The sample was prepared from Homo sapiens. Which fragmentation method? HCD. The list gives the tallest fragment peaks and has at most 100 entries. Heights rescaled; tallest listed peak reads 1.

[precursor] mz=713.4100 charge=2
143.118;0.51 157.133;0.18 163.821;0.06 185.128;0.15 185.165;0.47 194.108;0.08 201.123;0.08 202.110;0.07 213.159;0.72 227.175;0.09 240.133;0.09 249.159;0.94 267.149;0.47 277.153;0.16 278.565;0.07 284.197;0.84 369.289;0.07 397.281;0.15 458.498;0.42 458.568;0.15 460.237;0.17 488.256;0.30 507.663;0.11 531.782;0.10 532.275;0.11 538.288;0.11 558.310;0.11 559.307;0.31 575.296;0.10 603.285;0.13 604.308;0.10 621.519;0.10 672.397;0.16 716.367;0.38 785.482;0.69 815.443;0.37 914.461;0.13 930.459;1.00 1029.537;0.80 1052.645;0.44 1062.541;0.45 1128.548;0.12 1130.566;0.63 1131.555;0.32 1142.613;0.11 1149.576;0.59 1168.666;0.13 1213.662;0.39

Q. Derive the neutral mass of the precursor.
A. A neutral mass of 1424.805 Da follows from (m/z − 1.00728) × 2.

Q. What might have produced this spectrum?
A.
1. LVAIVDVIDQNRA (99%)

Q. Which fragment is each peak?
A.
- 185.165: a2
- 213.159: b2
- 284.197: b3
- 369.289: a4
- 397.281: b4
- 488.256: y4
- 603.285: y5
- 716.367: y6
- 815.443: y7
- 930.459: y8
- 1029.537: y9
- 1142.613: y10
- 1213.662: y11

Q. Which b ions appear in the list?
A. b2, b3 and b4.